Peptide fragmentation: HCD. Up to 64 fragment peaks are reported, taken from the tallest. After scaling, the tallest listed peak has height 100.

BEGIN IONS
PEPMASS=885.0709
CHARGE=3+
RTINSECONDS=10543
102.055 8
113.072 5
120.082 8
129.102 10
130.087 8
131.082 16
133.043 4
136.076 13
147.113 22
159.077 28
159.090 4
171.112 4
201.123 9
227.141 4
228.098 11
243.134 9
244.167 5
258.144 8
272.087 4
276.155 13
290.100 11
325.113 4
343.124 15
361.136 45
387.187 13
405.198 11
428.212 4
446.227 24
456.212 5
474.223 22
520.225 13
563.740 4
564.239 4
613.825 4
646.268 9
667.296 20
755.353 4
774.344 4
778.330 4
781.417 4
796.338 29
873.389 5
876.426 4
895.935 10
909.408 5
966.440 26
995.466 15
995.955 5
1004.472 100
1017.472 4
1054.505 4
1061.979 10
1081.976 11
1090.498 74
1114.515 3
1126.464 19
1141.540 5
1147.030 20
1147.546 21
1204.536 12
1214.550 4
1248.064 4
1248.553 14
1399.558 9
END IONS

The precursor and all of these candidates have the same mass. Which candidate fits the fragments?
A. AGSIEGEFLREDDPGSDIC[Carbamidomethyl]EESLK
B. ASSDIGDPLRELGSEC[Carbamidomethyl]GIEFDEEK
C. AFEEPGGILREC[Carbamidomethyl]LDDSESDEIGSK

Choice B, ASSDIGDPLRELGSEC[Carbamidomethyl]GIEFDEEK. Tally of matched b and y ions: 1 for A, 22 for B and 1 for C.

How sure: very high
Assigned peaks: immonium E (102.06), immonium F (120.08), y1-H2O (129.10), y1-NH3 (130.09), a2 (131.08), immonium C(cam) (133.04), y1 (147.11), b2 (159.08), IG internal (171.11), b3-H2O (228.10), EL internal (243.13), y2-H2O (258.14), SSD-H2O internal (272.09), y2 (276.16), SSD internal (290.10), b4-H2O (343.12), b4 (361.14), y3-H2O (387.19), y3 (405.20), a5 (446.23), b5-H2O (456.21), b5 (474.22), y4 (520.23), y9++ (563.74), y9++ iso1 (564.24), b7 (646.27), y5 (667.30), b15-H2O++ (755.35), y6-H2O (778.33), y6 (796.34), y7 (909.41), y8 (966.44), b10-NH3 (995.47), y17-NH3++ (995.96), y17++ (1004.47), y18++ (1061.98), y19-NH3++ (1081.98), y19++ (1090.50), y9 (1126.46), b11 (1141.54), y20++ (1147.03), y21++ (1204.54), y22++ (1248.06), y12 (1399.56)